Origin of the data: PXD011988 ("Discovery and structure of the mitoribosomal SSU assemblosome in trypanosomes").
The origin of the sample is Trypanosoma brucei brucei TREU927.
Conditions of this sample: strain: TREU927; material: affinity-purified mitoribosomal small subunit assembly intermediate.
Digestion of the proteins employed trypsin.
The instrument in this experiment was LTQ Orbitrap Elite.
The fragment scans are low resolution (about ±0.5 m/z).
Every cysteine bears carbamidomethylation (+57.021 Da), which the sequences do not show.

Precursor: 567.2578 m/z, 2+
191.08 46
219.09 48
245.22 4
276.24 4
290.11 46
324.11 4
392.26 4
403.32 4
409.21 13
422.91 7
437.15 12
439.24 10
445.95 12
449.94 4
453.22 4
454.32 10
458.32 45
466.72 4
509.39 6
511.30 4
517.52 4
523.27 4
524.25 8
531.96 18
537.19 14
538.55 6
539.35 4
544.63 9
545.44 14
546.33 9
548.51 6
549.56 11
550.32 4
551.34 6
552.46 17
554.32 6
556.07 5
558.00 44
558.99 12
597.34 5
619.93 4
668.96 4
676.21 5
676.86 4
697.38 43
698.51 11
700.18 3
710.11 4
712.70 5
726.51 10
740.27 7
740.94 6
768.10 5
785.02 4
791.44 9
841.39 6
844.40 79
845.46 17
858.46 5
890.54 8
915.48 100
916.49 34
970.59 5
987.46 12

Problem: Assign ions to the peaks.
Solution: 276.24 y_2+; 537.19 y_4+; 697.38 y_5+; 844.40 y_6+; 915.48 y_7+; 458.32 y_7++; 531.96 y_8++; 219.09 b_2+; 290.11 b_3+; 437.15 b_4+; 597.34 b_5+; 858.46 b_7+; 987.46 b_8+; 841.39 b_7-NH3+; 191.08 a_2+; 409.21 a_4+; 558.00 precursor-H2O++; 698.51 y_5+ 13C; 845.46 y_6+ 13C; 916.49 y_7+ 13C

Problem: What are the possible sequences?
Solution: {"AFAFCNFEK": "almost certain"}

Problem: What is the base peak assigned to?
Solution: m/z 915.48 is identified as y_7+, representing the last 7 residues (AFCNFEK), charge 1+.